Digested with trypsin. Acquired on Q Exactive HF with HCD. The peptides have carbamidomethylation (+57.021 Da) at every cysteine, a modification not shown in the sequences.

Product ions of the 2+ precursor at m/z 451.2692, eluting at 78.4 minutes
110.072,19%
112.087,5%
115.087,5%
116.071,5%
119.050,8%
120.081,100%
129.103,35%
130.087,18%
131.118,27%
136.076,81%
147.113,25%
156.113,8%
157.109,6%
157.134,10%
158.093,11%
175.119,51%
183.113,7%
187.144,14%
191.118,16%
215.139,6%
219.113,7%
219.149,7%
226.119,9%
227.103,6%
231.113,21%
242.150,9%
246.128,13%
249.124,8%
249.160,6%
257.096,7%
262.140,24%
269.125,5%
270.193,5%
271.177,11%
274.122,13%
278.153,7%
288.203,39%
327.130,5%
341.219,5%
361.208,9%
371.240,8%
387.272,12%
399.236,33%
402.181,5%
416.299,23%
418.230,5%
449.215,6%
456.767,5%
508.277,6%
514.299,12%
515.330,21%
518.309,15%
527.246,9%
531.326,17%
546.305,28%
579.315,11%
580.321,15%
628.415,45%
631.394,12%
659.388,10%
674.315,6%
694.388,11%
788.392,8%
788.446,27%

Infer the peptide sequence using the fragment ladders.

Precursor record: m/z 451.2692 | charge 2+ | neutral mass 900.524 Da.

Start at 19.018 (water plus a proton) and follow the y series from the C-terminus:
y1 175.119: +156.101 = R
y2 288.203: +113.084 = L/I
y3 387.272: +99.069 = V
y4 515.330: +128.058 = Q
y5 628.415: +113.085 = L/I
y6 788.446: +160.031 = C(+57.02)
From the final y ion to the full peptide (MH+): 113.09 = L/I

The match is the peptide LCLQVLR. Its calculated mass is 900.522 Da. The steps do not tell L from I, so the letters chosen there are not shown by the ladders.

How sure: 0.99
Marked peaks: 175.119: y1; 288.203: y2; 387.272: y3; 515.330: y4; 628.415: y5; 788.446: y6; 274.122: b2; 157.109: y1-H2O; 158.093: y1-NH3; 270.193: y2-H2O; 271.177: y2-NH3; 246.128: a2; 341.219: int. LQV; 402.181: int. CLQ; 112.087: Imm-R-NH3